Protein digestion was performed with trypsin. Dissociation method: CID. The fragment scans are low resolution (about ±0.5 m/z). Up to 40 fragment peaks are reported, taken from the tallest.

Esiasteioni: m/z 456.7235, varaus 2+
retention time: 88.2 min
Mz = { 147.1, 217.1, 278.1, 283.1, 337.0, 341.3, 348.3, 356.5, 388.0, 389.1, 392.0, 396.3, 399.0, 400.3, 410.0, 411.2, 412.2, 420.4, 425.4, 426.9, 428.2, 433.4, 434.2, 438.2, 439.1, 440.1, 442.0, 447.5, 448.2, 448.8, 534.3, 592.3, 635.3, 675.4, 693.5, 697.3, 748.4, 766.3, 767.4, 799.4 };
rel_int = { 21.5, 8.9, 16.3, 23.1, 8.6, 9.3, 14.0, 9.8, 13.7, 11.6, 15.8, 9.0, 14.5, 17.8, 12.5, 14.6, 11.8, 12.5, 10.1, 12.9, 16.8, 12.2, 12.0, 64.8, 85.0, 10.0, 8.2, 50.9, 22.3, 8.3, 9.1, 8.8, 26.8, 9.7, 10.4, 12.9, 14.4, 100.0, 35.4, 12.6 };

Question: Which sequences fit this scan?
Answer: IPHWTMQ 95%

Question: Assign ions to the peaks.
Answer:
- 766.3: b6
- 447.5: precursor-H2O²⁺
- 767.4: b6 isotope
- 635.3: b5
- 147.1: y1
- 400.3: y6²⁺
- 278.1: y2
- 748.4: b6-H2O
- 348.3: b3
- 799.4: y6
- 534.3: b4

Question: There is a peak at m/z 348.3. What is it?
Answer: The annotation at m/z 348.3 is b3, which stands for the first 3 residues (IPH), charge 1+.

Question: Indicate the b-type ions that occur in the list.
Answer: b3, b4, b5 and b6.